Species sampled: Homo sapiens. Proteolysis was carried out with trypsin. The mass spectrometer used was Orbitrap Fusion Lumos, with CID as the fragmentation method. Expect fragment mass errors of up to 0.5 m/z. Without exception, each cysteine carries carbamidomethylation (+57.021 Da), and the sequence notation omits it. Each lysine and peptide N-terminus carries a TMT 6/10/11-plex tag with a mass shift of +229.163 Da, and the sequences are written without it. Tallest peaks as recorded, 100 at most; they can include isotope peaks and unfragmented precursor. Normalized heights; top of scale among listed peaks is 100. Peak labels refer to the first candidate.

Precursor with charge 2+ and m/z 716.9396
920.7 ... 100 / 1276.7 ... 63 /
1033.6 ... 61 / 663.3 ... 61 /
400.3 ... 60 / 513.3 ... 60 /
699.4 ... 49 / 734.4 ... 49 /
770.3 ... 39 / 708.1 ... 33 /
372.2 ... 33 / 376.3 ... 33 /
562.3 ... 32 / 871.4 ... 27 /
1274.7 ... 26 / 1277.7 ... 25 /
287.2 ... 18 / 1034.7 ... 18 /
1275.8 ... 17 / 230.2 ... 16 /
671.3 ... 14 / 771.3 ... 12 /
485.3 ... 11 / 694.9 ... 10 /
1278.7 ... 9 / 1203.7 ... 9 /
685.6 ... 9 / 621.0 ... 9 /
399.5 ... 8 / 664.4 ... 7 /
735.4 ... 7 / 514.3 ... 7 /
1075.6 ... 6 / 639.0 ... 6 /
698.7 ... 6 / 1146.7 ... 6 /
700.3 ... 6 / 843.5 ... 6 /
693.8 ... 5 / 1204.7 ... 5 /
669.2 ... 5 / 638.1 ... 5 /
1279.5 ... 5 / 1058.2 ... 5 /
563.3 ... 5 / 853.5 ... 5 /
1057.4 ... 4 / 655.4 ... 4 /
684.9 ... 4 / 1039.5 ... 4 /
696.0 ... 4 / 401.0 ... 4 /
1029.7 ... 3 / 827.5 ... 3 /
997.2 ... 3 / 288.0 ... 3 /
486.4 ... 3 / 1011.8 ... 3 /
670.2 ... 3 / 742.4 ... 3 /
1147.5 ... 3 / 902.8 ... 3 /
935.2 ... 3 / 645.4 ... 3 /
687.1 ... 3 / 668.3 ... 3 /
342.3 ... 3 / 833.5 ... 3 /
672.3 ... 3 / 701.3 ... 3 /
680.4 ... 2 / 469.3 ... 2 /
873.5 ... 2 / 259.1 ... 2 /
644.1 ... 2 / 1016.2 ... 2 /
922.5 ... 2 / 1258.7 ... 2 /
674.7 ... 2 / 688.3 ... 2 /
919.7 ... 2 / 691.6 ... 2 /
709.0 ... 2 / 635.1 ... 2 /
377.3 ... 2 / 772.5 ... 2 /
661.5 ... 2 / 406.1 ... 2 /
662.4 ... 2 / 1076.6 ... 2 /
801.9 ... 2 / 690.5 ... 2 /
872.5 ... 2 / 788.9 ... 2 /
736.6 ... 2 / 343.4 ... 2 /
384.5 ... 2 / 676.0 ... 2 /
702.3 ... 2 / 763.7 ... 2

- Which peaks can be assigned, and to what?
  y1 (376.3), y2 (562.3), y3 (663.3), y4 (734.4), y5 (920.7), y6 (1033.6), y7 (1146.7), b1 (287.2), b2 (400.3), b3 (513.3), b4 (699.4), b5 (770.3), b6 (871.4), y3-H2O (645.4), b6-H2O (853.5), b7-H2O (1039.5), a2 (372.2), a3 (485.3), a4 (671.3), a5 (742.4), a6 (843.5), parent-H2O(2+) (708.1), y1 M+1 (377.3), b3 M+1 (514.3), y2 M+1 (563.3), y3 M+1 (664.4), b4 M+1 (700.3), y4 M+1 (735.4), b5 M+1 (771.3), b6 M+1 (872.5), y6 M+1 (1034.7), y7 M+1 (1147.5)

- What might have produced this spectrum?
  GIIWATWK (99%)

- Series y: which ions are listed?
  y1, y2, y3, y4, y5, y6 and y7.

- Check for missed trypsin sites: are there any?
  Zero.

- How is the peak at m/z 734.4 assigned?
  m/z 734.4: y4, the last 4 residues (ATWK), charge 1+.